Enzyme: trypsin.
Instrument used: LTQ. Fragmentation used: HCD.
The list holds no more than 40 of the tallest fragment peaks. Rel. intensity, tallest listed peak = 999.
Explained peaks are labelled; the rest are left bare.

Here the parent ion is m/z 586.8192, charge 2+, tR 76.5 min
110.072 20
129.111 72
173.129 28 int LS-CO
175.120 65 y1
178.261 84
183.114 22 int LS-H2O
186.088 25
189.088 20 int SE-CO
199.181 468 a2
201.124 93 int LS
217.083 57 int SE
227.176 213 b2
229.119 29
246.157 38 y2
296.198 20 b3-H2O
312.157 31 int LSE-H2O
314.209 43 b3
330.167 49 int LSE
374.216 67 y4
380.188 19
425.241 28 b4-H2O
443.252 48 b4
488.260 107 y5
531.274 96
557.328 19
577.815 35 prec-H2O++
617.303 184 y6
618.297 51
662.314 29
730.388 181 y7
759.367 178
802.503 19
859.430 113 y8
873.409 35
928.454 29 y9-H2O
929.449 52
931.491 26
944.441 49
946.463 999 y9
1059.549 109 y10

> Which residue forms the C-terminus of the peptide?
Arginine (R)

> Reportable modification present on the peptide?
No reportable modification.

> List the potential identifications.
ILSELENGAAR, secure

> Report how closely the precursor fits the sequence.
Using the theoretical m/z of 586.8171, one obtains an error of +3.5 ppm.

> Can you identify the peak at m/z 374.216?
m/z 374.216 represents y4, namely the last 4 residues (GAAR), charge 1+.